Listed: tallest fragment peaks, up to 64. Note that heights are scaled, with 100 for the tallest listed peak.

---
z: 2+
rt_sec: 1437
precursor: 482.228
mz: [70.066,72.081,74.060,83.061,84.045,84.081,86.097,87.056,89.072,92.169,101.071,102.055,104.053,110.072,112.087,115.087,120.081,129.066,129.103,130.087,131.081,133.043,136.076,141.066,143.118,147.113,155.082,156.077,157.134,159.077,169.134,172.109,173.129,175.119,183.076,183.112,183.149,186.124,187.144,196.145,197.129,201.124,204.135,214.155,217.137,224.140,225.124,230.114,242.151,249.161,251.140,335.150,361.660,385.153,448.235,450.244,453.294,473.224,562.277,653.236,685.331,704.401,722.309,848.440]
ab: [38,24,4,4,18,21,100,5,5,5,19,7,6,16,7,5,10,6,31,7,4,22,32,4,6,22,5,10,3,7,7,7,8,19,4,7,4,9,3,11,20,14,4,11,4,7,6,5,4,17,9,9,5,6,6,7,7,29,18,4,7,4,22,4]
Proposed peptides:
- QLC[+57.0215]NLC[+57.0215]R 99%
PTMs: carbamidomethylation on C3 and carbamidomethylation on C6 | Theoretical neutral mass: 962.4426 Da | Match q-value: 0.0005 | Observed mass: 962.441 Da | Residues the ladder does not order: Q1-L2
Fragment assignments:
| m/z | ion |
|---|---|
| 175.119 | y1 |
| 335.150 | y2 |
| 448.235 | y3 |
| 562.277 | y4 |
| 722.309 | y5 |
| 361.660 | y5++ |
| 242.151 | b2 |
| 224.140 | b2-H2O |
| 225.124 | b2-NH3 |
| 385.153 | b3-NH3 |
| 101.071 | a1 |
| 214.155 | a2 |
| 473.224 | precursor-H2O++ |
| 84.045 | Imm-Q-NH3 |
| 86.097 | Imm-L/I |
| 87.056 | Imm-N |
| 112.087 | Imm-R-NH3 |
| 133.043 | Imm-C(cam) |

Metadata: This sample is of Mus musculus origin. Protease used: trypsin. Instrument and fragmentation method: Q Exactive, HCD.